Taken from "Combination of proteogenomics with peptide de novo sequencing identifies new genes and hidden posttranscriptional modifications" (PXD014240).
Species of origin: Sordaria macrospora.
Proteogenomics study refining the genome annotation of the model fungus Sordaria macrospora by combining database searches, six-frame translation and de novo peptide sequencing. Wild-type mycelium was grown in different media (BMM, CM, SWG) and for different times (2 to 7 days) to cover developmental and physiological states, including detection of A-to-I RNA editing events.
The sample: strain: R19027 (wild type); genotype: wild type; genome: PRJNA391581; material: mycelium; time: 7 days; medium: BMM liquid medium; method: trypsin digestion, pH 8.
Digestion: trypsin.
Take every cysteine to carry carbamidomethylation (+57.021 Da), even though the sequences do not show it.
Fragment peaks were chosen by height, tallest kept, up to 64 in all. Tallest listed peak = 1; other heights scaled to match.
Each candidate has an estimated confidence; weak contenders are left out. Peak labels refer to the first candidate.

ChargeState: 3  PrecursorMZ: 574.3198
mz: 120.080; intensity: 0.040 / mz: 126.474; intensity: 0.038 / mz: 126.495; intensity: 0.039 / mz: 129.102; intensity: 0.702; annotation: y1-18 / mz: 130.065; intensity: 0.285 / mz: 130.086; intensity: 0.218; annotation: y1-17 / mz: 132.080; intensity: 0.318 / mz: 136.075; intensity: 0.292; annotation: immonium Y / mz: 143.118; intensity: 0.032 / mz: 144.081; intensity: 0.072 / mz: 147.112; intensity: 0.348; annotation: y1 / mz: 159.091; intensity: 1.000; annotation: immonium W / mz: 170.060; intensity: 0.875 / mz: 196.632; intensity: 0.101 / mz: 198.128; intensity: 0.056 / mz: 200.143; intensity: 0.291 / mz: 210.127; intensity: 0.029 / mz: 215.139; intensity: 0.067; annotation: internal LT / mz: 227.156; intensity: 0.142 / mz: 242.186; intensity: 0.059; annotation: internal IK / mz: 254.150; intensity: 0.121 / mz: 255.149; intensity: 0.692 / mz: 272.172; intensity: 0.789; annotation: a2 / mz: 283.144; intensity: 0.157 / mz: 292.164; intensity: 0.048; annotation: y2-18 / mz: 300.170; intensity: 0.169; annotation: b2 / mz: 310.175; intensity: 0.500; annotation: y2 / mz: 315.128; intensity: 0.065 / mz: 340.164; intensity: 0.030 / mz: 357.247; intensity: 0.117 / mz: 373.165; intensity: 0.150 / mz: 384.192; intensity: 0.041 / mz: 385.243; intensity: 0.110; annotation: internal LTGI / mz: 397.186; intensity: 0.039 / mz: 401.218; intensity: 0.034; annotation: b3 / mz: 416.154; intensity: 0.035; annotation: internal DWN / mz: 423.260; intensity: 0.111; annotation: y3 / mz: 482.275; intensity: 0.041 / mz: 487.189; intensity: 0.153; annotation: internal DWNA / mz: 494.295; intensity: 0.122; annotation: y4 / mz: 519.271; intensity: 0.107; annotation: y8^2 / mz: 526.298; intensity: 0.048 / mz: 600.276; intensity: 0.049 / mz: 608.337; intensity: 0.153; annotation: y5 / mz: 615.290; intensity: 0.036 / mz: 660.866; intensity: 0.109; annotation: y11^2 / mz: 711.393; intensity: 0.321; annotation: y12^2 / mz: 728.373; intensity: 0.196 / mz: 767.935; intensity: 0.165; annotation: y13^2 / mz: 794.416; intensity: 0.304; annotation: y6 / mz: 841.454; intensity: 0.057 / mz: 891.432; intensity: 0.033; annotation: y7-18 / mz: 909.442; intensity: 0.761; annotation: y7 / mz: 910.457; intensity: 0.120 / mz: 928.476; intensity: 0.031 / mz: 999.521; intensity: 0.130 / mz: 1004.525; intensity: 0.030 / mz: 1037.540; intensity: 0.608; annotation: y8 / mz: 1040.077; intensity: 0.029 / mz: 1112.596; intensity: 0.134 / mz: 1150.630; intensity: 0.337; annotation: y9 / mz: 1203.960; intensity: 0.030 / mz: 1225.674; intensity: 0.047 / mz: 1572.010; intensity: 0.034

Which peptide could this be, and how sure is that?
- WLTGIIKDWNALYK, probability 0.99

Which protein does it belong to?
Methyltransferase (SMACR_09788, A0A8S8ZBT3), residues 205 to 218.

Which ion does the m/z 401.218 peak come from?
m/z 401.218 corresponds to b3, i.e. the first 3 residues (WLT), charge 1+.

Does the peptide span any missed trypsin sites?
The number of missed sites is 1: after K7.